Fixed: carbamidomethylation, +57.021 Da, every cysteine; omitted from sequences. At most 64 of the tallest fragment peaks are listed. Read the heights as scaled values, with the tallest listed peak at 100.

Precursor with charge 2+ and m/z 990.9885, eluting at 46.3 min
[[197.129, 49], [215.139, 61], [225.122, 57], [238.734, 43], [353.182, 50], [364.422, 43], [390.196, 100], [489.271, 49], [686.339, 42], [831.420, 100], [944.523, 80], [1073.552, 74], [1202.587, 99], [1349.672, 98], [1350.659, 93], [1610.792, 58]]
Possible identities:
* EIQNFFEEIDNLVNEK (very high)
PTMs: none
Formula: C88H133N21O31
Theoretical neutral mass: 1979.9476 Da
Error: +7.5 ppm
Cleavages seen: 8 of 15
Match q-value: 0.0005
Observed mass: 1979.962 Da
Residues the ladder does not order: E1-Q3, N4-F5, D10-L12, N14-K16
What each peak is: 831.420 y7, 390.196 y3, 1202.587 y10, 1349.672 y11, 944.523 y8, 1073.552 y9, 215.139 a2, 1610.792 y13, 225.122 b2-H2O, 353.182 b3-H2O, 489.271 y4

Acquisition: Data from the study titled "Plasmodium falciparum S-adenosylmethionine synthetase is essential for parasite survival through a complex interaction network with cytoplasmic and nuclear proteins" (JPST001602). Experimental condition: organism: Plasmodium falciparum; strain: NF54; extract: streptavidin pull-down of biotinylated proteins; method: nanoLC-MS/MS Orbitrap Exploris 480 DDA positive mode. The digestion used trypsin. The peptide ions were fragmented by HCD.